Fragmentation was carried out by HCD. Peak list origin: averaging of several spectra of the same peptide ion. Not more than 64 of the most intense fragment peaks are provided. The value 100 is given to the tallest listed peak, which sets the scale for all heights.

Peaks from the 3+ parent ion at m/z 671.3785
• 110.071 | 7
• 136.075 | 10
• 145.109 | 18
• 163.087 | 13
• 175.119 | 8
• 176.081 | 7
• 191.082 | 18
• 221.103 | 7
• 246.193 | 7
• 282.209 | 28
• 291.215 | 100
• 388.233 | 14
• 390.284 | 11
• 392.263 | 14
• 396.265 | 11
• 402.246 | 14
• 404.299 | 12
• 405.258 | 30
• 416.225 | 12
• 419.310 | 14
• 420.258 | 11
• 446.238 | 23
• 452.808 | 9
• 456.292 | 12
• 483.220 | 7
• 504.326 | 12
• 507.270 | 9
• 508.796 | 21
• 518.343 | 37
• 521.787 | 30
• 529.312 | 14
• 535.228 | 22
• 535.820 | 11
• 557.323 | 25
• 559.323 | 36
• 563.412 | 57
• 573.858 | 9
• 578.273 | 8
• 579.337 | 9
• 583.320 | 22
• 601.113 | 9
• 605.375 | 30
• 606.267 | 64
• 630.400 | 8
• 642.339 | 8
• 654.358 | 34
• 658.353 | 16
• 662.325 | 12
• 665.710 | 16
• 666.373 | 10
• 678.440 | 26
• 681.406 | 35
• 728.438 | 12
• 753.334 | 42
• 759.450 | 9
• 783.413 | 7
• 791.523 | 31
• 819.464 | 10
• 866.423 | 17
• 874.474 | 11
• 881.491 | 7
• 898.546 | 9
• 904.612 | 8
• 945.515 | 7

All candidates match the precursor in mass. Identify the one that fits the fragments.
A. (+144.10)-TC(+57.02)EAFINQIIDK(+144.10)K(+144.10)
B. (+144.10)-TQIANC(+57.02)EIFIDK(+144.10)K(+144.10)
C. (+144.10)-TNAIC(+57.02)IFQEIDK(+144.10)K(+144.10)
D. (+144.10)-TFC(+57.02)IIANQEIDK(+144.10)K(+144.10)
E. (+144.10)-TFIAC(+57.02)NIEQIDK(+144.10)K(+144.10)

A
A count of matched b and y ions gives 14 for A, 6 for B, 6 for C, 6 for D and 6 for E.

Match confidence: 99%
Fragment matches: {"intact tag": 145.11, "y(2)^2": 282.21, "y(1)": 291.22, "y(4)^2": 396.27, "int(AFIN)": 446.24, "y(5)^2": 452.81, "b(3)": 535.23, "y(2)": 563.41, "y(7)^2": 573.86, "a(4)": 578.27, "b(4)": 606.27, "y(8)^2": 630.40, "prec-NH3^3": 665.71, "y(3)": 678.44, "b(5)": 753.33, "y(4)": 791.52, "b(6)": 866.42, "y(5)": 904.61}